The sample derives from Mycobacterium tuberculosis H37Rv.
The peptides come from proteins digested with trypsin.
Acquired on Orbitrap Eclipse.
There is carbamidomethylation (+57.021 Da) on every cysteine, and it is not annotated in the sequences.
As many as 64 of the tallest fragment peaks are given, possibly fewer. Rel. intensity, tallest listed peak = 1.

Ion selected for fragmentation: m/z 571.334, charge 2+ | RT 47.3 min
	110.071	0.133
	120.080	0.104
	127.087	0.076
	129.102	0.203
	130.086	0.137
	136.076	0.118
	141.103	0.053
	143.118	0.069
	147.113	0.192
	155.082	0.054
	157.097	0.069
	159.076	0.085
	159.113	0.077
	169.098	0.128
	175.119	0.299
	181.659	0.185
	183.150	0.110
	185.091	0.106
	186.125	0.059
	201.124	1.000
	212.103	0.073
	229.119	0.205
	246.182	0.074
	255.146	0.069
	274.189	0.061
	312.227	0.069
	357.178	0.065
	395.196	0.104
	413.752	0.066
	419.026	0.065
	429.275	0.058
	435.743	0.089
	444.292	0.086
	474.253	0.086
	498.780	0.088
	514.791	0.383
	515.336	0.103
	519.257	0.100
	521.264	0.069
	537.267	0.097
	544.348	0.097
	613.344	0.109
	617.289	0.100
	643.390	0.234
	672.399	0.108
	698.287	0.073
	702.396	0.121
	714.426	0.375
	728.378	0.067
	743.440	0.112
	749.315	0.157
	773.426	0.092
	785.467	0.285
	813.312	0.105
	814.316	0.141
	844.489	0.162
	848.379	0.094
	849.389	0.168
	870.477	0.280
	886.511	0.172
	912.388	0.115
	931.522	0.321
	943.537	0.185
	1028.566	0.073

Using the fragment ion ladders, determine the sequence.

Precursor record: m/z 571.334 | charge 2+ | neutral mass 1140.653 Da.

Start at 19.018 (water plus a proton) and follow the y series from the C-terminus:
y1 147.113: +128.095 = K
y2 246.182: +99.069 = V
y? 544.348: +298.166 = a gap (residues unknown)
y? 672.399: +128.051 = Q
y? 743.440: +71.041 = A
y? 844.489: +101.049 = T
y? 931.522: +87.033 = S
y? 1028.566: +97.044 = P
What remains between the final y ion and the whole peptide (MH+)? 113.09 = L/I

Sequence with mass gaps: LPSTAQ(298.166 Da)VK. Leu and Ile weigh the same, so both are written L.

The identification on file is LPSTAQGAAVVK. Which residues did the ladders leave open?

298.166 = GAAV (calculated 298.164)
Peptide mass: 1140.650 Da (calculated).

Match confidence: firm
Assigned peaks: 129.102 = y1-18, 130.086 = y1-17, 147.113 = y1, 183.150 = a2, 246.182 = y2, 514.791 = y11^2, 544.348 = y6, 672.399 = y7, 743.440 = y8, 844.489 = y9, 931.522 = y10, 1028.566 = y11